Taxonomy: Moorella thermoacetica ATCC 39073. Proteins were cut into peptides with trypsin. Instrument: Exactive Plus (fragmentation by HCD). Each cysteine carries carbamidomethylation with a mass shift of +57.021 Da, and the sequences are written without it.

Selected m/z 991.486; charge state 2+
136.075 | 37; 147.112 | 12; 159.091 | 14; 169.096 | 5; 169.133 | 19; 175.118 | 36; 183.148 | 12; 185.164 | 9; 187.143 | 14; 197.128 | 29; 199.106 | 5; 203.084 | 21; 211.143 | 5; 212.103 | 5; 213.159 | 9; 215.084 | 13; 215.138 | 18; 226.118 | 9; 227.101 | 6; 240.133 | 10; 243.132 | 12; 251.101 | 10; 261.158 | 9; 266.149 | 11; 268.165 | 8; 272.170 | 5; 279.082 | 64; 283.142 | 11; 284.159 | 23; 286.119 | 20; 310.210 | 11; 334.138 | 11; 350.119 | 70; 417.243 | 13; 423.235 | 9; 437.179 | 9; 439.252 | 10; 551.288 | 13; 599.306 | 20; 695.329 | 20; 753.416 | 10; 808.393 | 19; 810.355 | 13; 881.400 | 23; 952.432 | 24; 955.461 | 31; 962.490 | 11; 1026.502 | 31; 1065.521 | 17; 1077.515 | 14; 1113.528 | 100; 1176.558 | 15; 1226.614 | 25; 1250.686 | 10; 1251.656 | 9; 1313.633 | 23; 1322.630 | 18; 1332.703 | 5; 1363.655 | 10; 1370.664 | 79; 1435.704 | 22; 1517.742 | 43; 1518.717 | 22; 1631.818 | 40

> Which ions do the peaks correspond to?
* 175.118 = y1
* 423.235 = y3
* 551.288 = y4
* 808.393 = y6
* 955.461 = y7
* 1026.502 = y8
* 1113.528 = y9
* 1226.614 = y10
* 1313.633 = y11
* 1370.664 = y12
* 1517.742 = y13
* 215.138 = b2
* 197.128 = b2-H2O
* 284.159 = b3-H2O
* 187.143 = a2
* 251.101 = internal-SY
* 136.075 = Imm-Y

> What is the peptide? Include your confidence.
ITSYFGSISAFQEQFTR
Confidence in the match: 0.99
Probably mixed in: M[Oxidation]MAPVLEQLAADYDGNVK/2 at m/z 990.98, with y1 147.112, b2 279.082, b3 350.119, y4 417.243, y6 695.329, y8 881.400, y9 952.432, y10 1065.521, y13 1435.704, y15 1631.818